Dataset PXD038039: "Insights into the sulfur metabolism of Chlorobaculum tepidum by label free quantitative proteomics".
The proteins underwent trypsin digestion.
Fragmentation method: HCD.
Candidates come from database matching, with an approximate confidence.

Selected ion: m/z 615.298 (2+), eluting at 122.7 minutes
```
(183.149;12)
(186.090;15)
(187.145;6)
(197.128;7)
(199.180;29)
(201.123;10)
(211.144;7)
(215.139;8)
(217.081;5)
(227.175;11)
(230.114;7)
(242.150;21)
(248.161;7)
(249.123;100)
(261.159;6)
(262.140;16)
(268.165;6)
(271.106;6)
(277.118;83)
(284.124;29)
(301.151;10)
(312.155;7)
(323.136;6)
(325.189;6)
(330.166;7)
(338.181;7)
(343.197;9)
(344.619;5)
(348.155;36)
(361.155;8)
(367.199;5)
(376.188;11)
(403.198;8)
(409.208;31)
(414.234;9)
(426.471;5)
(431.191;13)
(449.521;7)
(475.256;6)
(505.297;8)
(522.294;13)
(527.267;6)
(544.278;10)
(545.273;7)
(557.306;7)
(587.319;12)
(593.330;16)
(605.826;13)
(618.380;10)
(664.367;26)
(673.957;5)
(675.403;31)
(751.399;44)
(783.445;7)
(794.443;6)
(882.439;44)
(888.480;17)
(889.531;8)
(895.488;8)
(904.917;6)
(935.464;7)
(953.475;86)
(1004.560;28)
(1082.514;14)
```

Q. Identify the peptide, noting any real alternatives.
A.
* FEAMSAALFDK, 99%

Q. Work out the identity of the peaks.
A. 230.114 is int(SAA) | 249.123 is a2 | 261.159 is int(LF) | 262.140 is y2 | 277.118 is b2 | 343.197 is int(SAAL) | 348.155 is b3 | 361.155 is int(AMSA) | 367.199 is y7-H2O^2+ | 376.188 is int(LFD) | 409.208 is y3 | 522.294 is y4 | 593.330 is y5 | 664.367 is y6 | 751.399 is y7 | 882.439 is y8 | 935.464 is y9-H2O | 953.475 is y9 | 1082.514 is y10
Probably mixed in: LLDTIGITGVTK (2+), giving 227.175 is b2 | 248.161 is y2 | 505.297 is y5 | 618.380 is y6 | 675.403 is y7 | 889.531 is y9 | 1004.560 is y10